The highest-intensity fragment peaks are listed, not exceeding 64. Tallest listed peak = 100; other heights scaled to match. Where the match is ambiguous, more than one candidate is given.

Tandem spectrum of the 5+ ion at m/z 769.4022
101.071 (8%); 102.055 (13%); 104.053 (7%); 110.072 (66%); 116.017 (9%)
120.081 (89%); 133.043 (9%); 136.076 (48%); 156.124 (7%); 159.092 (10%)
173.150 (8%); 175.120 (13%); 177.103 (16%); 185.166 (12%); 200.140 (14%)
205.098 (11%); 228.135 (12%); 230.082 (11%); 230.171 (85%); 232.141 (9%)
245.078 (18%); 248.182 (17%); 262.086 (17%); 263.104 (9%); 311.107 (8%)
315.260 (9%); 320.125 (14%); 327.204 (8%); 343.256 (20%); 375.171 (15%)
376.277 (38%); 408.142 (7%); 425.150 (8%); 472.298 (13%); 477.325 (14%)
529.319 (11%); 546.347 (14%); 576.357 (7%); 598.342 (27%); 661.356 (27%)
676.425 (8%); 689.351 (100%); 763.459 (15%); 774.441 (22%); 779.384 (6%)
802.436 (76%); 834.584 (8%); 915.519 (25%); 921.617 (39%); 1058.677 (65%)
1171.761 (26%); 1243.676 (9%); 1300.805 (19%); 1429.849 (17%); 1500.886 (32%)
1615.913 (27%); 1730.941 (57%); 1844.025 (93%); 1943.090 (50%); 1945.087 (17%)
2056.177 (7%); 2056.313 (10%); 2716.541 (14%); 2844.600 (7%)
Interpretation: (+229.16)-IEGC(+57.02)IIGFDEYM(+15.99)NLVLDDAEEIHSK(+229.16)TK(+229.16)
Probability correct: 99%
Other contenders: nothing close
Mods: a TMT 6/10/11-plex tag on the N-terminus, carbamidomethylation on C4, oxidation on M12, a TMT 6/10/11-plex tag on K25 and a TMT 6/10/11-plex tag on K27
Molecular formula: C161[13C]12H275N36[15N]3O54S2
Precursor error: +0.5 ppm
Matched intensity: 85%
Bond coverage: 20 of 26
Source protein: Small nuclear ribonucleoprotein E (SNRPE, P62304)
Organism: Homo sapiens
Observed mass: 3841.975 Da
Residues whose order the peaks leave open: G7-N13
Peaks accounted for: Imm-E = 102.055, Imm-M = 104.053, Imm-H = 110.072, Imm-F = 120.081, Imm-C(cam) = 133.043, Imm-Y = 136.076, internal-GF-CO = 177.103, internal-NL-CO = 200.140, internal-GF = 205.098, internal-NL = 228.135, cleaved tag = 230.171, internal-DE = 245.078, internal-M(+15.99)N = 262.086, internal-FD = 263.104, internal-YM(+15.99) = 311.107, a1 = 315.260, internal-GFD = 320.125, internal-NLV = 327.204, b1 = 343.256, internal-M(+15.99)NL = 375.171, y1 = 376.277, internal-DEY = 408.142, internal-YM(+15.99)N = 425.150, b2 = 472.298, y2 = 477.325, b3 = 529.319, internal-SK(+229.16)T = 546.347, a4 = 661.356, b4 = 689.351, a5 = 774.441, b5 = 802.436, y3 = 834.584, b6 = 915.519, y4 = 921.617, y5 = 1058.677, y6 = 1171.761, y7 = 1300.805, y8 = 1429.849, y9 = 1500.886, y10 = 1615.913, y11 = 1730.941, y12 = 1844.025, y13 = 1943.090, y14 = 2056.177

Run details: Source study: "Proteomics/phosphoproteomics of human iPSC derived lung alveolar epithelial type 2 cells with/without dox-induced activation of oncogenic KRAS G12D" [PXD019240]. Biological source: Homo sapiens. Sample conditions: strain: iPSC line with NKX2-1 GFP and SFTPC tdTomato reporters; material: iPSC-derived alveolar epithelial type 2 cells; genotype: doxycycline-inducible KRAS G12D in AAVS1; extract: whole proteome; tmt mix: doxycycline vs vehicle. Protein digestion was performed with trypsin. What were the spectra measured on? Q Exactive HF-X. Peaks come from MaxQuant's processed lists, in which most multiply charged fragments are given as 1+.